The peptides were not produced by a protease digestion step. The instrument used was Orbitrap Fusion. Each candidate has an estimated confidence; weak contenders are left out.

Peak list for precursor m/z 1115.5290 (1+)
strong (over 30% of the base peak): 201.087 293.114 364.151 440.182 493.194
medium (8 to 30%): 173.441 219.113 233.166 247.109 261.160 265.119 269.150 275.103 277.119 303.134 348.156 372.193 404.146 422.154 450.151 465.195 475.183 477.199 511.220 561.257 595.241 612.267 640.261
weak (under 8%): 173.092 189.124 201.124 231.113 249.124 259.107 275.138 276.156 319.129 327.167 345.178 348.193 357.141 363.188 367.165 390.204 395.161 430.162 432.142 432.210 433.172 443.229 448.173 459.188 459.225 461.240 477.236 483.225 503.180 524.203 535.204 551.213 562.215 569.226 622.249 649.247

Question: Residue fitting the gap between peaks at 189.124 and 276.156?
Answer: That is a gap of 87.032, so it matches serine (S) (residue mass 87.032).

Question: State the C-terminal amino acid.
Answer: L/I (leucine or isoleucine).

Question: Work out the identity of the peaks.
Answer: y2 +GL at 189.124, y3 +S at 276.156, y4 +S at 363.188, b2 +AE at 201.087, b3 +Y at 364.151, b4 +E at 493.194, b5 +F at 640.261, y4-18 at 345.178, b5-18 at 622.249, a2 at 173.092, a5 at 612.267, internal-FIS at 348.193, internal-EFI-18 at 372.193, internal-EFI at 390.204, internal-EYE-18 at 404.146, internal-EYE at 422.154, internal-YEF at 440.182, internal-EFIS at 477.236, internal-EYEF at 569.226

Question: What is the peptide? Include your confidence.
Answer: AEYEFISSGL
How sure: 99%

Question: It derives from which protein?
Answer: E3 ubiquitin-protein ligase MARCHF7 (MARCHF7, Q9H992), residues 632 to 641.